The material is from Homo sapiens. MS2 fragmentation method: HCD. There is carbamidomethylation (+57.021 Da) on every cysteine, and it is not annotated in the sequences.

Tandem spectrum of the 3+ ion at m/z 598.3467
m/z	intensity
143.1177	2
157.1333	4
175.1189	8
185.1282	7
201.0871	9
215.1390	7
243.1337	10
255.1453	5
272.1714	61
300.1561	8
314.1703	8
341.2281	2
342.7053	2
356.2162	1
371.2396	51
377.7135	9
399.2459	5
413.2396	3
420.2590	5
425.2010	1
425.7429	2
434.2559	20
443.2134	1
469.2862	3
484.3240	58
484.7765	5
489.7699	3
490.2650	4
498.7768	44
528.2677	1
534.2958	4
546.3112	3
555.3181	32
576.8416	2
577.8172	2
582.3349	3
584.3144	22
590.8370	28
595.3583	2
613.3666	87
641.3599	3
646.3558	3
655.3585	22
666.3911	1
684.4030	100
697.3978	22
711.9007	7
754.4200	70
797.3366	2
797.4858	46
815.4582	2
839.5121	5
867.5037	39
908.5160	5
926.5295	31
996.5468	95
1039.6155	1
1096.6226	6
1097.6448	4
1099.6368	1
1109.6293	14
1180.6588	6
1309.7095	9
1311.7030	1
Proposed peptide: RIAQDLGLELAELVPR
ID confidence: 99%
Other contenders: none close
Mods: none
Chemical formula: C79H137N23O24
Error: -1.3 ppm
Matched intensity: 96%
Precursor neutral mass: 1792.018 Da
Identified fragments:
ion	m/z
y6	684.4030
b9	996.5468
y5	613.3666
b7	754.4200
y2	272.1714
y4	484.3240
y3	371.2396
y7	797.4858
b9++	498.7768
b8	867.5037
b10++	555.3181
y8	926.5295
b11++	590.8370
b12++	655.3585
b5	584.3144
b6	697.3978
b8++	434.2559
b10	1109.6293
internal-LE	243.1337
b12	1309.7095
internal-AE	201.0871
b7++	377.7135
internal-ELA	314.1703
internal-GLE	300.1561
y1	175.1189
b13++	711.9007
internal-LE-CO	215.1390
internal-IA	185.1282
b11	1180.6588
a8	839.5121
y7++	399.2459
y2-NH3	255.1453
y8-H2O	908.5160
internal-IA-CO	157.1333
b9-NH3++	490.2650
internal-LGLE	413.2396
b4	469.2862
b12-H2O++	646.3558
b9-H2O++	489.7699
b10-H2O++	546.3112
b3	341.2281
y6++	342.7053
b8-NH3++	425.7429
y5-H2O	595.3583
internal-LEL	356.2162
y6-H2O	666.3911
internal-ELAE	443.2134
y9	1039.6155